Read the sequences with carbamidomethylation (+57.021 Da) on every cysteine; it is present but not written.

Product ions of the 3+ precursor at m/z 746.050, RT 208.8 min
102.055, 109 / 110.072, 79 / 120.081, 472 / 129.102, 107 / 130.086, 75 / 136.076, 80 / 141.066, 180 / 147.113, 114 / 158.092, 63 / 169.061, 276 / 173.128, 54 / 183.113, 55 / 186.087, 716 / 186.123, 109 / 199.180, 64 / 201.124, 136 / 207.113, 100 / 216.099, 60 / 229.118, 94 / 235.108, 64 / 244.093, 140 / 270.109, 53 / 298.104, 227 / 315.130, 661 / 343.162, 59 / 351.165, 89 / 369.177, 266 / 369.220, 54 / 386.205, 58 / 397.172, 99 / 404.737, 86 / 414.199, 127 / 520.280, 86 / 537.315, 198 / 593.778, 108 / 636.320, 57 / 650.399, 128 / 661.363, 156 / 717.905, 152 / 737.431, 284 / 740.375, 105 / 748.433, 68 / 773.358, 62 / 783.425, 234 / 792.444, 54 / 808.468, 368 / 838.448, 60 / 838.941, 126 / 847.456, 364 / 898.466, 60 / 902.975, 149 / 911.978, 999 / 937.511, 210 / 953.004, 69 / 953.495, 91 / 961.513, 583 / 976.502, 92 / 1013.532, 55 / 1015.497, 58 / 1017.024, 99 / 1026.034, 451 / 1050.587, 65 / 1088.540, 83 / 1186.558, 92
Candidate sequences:
  ANEVEQMIRDLEASIARYK (99%)
Monoisotopic mass: 2235.1318 Da
Share of listed intensity explained: 79%
Cleavages seen: 14 of 18
Protein's organism: Homo sapiens
Precursor neutral mass: 2235.128 Da
Assignments:
102.055, 109 immonium E / 110.072, 79 unknown / 120.081, 472 unknown / 129.102, 107 y1-H2O / 130.086, 75 y1-NH3 / 136.076, 80 immonium Y / 141.066, 180 unknown / 147.113, 114 y1 / 158.092, 63 a2 / 169.061, 276 b2-NH3 / 173.128, 54 int SI-CO / 183.113, 55 int SI-H2O / 186.087, 716 b2 / 186.123, 109 unknown / 199.180, 64 unknown / 201.124, 136 int SI / 207.113, 100 unknown / 216.099, 60 int NE-CO / 229.118, 94 int EV / 235.108, 64 unknown / 244.093, 140 int NE / 270.109, 53 unknown / 298.104, 227 b3-NH3 / 315.130, 661 b3 / 343.162, 59 int NEV / 351.165, 89 unknown / 369.177, 266 unknown / 369.220, 54 y6++ / 386.205, 58 a4 / 397.172, 99 b4-NH3 / 404.737, 86 y7++ / 414.199, 127 b4 / 520.280, 86 unknown / 537.315, 198 y4 / 593.778, 108 b10++ / 636.320, 57 unknown / 650.399, 128 y5 / 661.363, 156 y11++ / 717.905, 152 y12++ / 737.431, 284 y6 / 740.375, 105 precursor-NH3+++ / 748.433, 68 unknown / 773.358, 62 unknown / 783.425, 234 y13++ / 792.444, 54 unknown / 808.468, 368 y7 / 838.448, 60 y14-H2O++ / 838.941, 126 y14-NH3++ / 847.456, 364 y14++ / 898.466, 60 unknown / 902.975, 149 y15-H2O++ / 911.978, 999 y15++ / 937.511, 210 y8 / 953.004, 69 y16-NH3++ / 953.495, 91 unknown / 961.513, 583 y16++ / 976.502, 92 unknown / 1013.532, 55 unknown / 1015.497, 58 unknown / 1017.024, 99 y17-H2O++ / 1026.034, 451 y17++ / 1050.587, 65 y9 / 1088.540, 83 unknown / 1186.558, 92 b10

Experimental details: The sample derives from Homo sapiens. The sample: method: Q Exactive, LC-MS/MS. Proteins were digested with trypsin. Peptides were fragmented with HCD.